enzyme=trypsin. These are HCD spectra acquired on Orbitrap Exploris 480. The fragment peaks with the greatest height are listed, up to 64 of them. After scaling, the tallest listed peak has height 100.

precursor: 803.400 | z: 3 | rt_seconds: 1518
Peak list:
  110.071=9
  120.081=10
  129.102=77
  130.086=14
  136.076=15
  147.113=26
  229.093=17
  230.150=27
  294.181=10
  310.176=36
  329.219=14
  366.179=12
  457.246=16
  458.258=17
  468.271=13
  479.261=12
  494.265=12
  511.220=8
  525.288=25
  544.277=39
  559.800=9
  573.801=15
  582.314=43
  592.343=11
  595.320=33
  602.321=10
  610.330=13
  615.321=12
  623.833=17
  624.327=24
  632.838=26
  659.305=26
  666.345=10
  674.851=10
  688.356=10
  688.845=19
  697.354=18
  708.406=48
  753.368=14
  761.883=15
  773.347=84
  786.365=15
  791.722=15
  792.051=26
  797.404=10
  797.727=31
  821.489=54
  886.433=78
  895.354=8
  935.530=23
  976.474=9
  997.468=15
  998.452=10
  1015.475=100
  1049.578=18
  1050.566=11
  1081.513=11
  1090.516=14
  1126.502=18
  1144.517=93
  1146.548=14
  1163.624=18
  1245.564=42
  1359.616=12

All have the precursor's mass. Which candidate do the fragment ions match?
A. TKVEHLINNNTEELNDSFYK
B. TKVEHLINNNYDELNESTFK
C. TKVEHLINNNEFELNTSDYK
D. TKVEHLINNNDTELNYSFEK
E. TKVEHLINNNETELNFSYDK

(A)
b and y ions matched in the spectrum: 27 for A, 16 for B, 16 for C, 15 for D and 21 for E.

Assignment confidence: 99%
Peak labels: 110.071 (imm. H), 120.081 (imm. F), 129.102 (y(1)-H2O), 130.086 (y(1)-NH3), 136.076 (imm. Y), 147.113 (y(1)), 229.093 (internal NN), 230.150 (b(2)), 310.176 (y(2)), 329.219 (b(3)), 366.179 (internal VEH), 457.246 (y(3)), 458.258 (b(4)), 468.271 (b(8)++), 479.261 (internal VEHL), 525.288 (b(9)++), 544.277 (y(4)), 573.801 (b(10)-NH3++), 582.314 (b(10)++), 595.320 (b(5)), 623.833 (b(11)-H2O++), 624.327 (b(11)-NH3++), 632.838 (b(11)++), 659.305 (y(5)), 688.356 (b(12)-H2O++), 688.845 (b(12)-NH3++), 697.354 (b(12)++), 708.406 (b(6)), 753.368 (b(13)-NH3++), 761.883 (b(13)++), 773.347 (y(6)), 797.727 (parent-NH3+++), 821.489 (b(7)), 886.433 (y(7)), 935.530 (b(8)), 976.474 (b(17)++), 997.468 (y(8)-H2O), 998.452 (y(8)-NH3), 1015.475 (y(8)), 1049.578 (b(9)), 1081.513 (y(18)-NH3++), 1126.502 (y(9)-H2O), 1144.517 (y(9)), 1163.624 (b(10)), 1245.564 (y(10)), 1359.616 (y(11))